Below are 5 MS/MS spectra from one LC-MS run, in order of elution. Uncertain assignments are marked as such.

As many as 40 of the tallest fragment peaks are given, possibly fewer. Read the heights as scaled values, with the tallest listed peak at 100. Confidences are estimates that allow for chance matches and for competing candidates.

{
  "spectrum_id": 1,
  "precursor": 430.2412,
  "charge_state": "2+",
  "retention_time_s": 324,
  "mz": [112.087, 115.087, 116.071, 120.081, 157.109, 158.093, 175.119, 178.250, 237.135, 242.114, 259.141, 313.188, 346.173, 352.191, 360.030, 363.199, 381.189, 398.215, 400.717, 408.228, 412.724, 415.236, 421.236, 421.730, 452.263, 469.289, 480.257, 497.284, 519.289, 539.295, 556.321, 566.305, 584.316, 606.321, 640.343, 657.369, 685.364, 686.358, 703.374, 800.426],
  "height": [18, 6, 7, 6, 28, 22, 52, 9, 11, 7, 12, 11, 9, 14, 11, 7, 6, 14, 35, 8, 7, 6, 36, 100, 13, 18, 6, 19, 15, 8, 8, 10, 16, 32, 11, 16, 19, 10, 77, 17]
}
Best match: unassigned

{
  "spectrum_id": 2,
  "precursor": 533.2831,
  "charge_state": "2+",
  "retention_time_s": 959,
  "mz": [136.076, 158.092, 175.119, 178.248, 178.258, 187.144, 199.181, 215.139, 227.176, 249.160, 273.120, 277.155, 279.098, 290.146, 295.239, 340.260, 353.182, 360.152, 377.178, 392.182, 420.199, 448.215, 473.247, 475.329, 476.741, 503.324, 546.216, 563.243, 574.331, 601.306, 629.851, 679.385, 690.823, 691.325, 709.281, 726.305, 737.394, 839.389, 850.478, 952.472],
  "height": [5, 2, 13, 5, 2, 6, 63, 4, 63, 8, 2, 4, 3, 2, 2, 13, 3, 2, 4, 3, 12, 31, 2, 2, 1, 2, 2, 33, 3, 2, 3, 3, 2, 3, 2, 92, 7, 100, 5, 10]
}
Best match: LLIYDASS(fo)R
Match probability: 90%
Fragment matches: y7 at 839.389; y6 at 726.305; a2 at 199.181; b2 at 227.176; y5 at 563.243; y4 at 448.215; y1 at 175.119; b3 at 340.260; y7++ at 420.199; y8 at 952.472; internal IY-CO at 249.160; imm(Y) at 136.076; y3 at 377.178; internal IY at 277.155; internal IYD at 392.182; internal YD at 279.098; y3-NH3 at 360.152; y2-NH3 at 273.120; y2 at 290.146; a4 at 475.329; y1-NH3 at 158.092; b4 at 503.324; y6-NH3 at 709.281; y5-NH3 at 546.216; y8++ at 476.741

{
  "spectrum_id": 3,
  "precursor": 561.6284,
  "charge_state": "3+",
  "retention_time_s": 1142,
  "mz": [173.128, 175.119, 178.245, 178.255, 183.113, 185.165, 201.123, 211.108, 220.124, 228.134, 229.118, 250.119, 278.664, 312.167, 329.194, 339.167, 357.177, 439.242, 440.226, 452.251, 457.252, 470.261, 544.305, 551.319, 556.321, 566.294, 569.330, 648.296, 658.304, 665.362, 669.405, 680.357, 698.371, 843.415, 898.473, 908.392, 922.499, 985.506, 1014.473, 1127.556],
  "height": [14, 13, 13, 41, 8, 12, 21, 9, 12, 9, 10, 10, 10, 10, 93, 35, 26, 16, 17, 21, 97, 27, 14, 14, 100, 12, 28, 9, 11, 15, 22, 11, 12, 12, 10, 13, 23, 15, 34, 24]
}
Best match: EVKLEES(fo)GGGLVQPGR
Match probability: 35%
Fragment matches: y5 at 556.321; y4 at 457.252; y3 at 329.194; b10 at 1014.473; b11 at 1127.556; y6 at 669.405; a2 at 201.123; y4-NH3 at 440.226; y4-H2O at 439.242; y1 at 175.119; b7 at 843.415; y3-NH3 at 312.167; y5++ at 278.664; b2 at 229.118; b2-H2O at 211.108; internal VQ at 228.134

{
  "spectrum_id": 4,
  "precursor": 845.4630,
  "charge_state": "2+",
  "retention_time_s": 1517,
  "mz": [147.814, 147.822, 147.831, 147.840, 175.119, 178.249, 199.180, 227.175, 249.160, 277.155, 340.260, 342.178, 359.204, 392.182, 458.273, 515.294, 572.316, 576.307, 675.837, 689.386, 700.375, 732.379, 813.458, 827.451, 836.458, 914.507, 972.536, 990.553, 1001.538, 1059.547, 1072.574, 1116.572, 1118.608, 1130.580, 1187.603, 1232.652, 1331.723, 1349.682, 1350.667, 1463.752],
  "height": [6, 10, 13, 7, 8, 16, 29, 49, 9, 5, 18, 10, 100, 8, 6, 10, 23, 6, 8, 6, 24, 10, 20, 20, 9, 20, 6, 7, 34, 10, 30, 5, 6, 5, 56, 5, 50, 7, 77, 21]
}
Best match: LLIYAAS(fo)SLQSGVPSR
Match probability: 30%
Other contenders: LLIYAASS(fo)LQSGVPSR (25%); LLIYAASSLQS(fo)GVPSR (25%); LLIYAS(fo)ASLQSGVPSR (5%)
Fragment matches (first sequence): y3 at 359.204; y13 at 1350.667; y12 at 1187.603; b13 at 1331.723; b2 at 227.175; a2 at 199.180; y14 at 1463.752; b3 at 340.260; y5 at 515.294; y14++ at 732.379; y3-NH3 at 342.178; parent-H2O++ at 836.458; internal IY-CO at 249.160; y1 at 175.119; y13++ at 675.837; y4 at 458.273; b12 at 1232.652; internal IY at 277.155; y11 at 1116.572

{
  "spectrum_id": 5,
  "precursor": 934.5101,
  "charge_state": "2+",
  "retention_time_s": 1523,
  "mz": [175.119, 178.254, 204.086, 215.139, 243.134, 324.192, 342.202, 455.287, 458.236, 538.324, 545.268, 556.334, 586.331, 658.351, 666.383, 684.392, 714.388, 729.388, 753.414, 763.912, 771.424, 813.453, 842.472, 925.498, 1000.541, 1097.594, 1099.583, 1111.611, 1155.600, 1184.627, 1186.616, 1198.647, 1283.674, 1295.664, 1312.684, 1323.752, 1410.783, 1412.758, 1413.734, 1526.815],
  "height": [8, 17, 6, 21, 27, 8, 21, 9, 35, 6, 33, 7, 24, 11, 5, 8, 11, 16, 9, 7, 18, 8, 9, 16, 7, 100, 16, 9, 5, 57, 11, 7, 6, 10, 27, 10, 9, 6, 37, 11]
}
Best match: EVKVVESGGGLVQPGGSLR
Match probability: 90%
Fragment matches: y13 at 1184.627; y6 at 586.331; b7 at 771.424; y7 at 714.388; y14-H2O at 1295.664; b7-H2O at 753.414; y1 at 175.119; y8 at 813.453; b6 at 684.392; b5-NH3 at 538.324; y15 at 1412.758; b6-H2O at 666.383

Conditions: organism=Homo sapiens. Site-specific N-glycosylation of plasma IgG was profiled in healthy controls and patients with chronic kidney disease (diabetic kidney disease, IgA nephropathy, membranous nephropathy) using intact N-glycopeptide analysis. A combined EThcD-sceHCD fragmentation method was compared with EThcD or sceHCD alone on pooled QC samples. The sample: material: blood plasma IgG; clinical group: healthy control. The digestion used trypsin. Fragmentation was carried out by HCD, with Orbitrap Fusion Lumos as the instrument.